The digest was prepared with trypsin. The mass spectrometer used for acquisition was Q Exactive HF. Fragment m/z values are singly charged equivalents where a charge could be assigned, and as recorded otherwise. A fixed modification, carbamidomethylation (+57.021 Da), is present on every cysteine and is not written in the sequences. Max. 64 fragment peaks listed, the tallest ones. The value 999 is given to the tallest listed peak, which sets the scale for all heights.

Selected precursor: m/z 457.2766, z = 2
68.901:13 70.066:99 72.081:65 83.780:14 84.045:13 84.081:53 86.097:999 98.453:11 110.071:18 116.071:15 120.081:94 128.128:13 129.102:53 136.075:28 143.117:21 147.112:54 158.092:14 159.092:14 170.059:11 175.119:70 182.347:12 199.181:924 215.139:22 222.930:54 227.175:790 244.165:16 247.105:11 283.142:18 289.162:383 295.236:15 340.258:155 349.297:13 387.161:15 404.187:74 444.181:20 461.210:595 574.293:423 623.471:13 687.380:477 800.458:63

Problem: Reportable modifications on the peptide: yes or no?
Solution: Yes, deamidation on N6.

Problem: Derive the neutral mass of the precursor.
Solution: In daltons, 912.539, from (m/z − 1.00728) × 2.

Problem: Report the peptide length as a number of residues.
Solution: The peptide has 9 residues.

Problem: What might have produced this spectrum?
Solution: ILLIGN(+0.98)GGR
Probability: 99%

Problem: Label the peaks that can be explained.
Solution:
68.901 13 unknown
70.066 99 unknown
72.081 65 unknown
83.780 14 unknown
84.045 13 unknown
84.081 53 unknown
86.097 999 imm L/I
98.453 11 unknown
110.071 18 unknown
116.071 15 unknown
120.081 94 unknown
128.128 13 unknown
129.102 53 unknown
136.075 28 unknown
143.117 21 unknown
147.112 54 unknown
158.092 14 y1-NH3
159.092 14 unknown
170.059 11 unknown
175.119 70 y1
182.347 12 unknown
199.181 924 a2
215.139 22 unknown
222.930 54 unknown
227.175 790 b2
244.165 16 unknown
247.105 11 unknown
283.142 18 unknown
289.162 383 y3
295.236 15 unknown
340.258 155 b3
349.297 13 unknown
387.161 15 y4-NH3
404.187 74 y4
444.181 20 y5-NH3
461.210 595 y5
574.293 423 y6
623.471 13 unknown
687.380 477 y7
800.458 63 y8

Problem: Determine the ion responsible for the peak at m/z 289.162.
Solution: Peak m/z 289.162 -> y3: the last 3 residues (GGR), charge 1+.

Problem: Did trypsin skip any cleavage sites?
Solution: No.

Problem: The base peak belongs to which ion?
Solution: The peak at m/z 86.097 belongs to imm L/I, i.e. the immonium ion of leucine or isoleucine.